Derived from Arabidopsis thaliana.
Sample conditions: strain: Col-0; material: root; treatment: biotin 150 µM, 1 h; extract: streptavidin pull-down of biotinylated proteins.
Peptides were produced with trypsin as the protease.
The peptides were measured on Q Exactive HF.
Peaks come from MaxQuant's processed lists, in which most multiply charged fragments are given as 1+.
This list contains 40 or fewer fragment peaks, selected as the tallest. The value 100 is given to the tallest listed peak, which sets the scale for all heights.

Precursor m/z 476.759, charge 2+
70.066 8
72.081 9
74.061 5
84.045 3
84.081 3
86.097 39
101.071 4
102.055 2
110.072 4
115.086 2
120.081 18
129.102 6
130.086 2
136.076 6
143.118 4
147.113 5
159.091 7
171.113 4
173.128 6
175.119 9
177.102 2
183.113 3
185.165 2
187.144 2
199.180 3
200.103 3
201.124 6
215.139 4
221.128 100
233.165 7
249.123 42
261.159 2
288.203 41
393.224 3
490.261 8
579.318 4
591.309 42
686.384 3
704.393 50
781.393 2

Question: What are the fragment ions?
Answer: 175.119 y1 +R | 288.203 y2 +I | 490.261 y4 +SD | 591.309 y5 +T | 704.393 y6 +I | 249.123 b2 +TF | 686.384 y6-18 | 74.061 a1 | 221.128 a2 | 187.144 int IT-28 | 215.139 int IT | 233.165 int FI-28 | 261.159 int FI | 86.097 immonium L/I | 120.081 immonium F

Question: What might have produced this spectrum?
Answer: TFITSDIR - 0.99

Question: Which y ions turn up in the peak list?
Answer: y1, y2, y4, y5 and y6.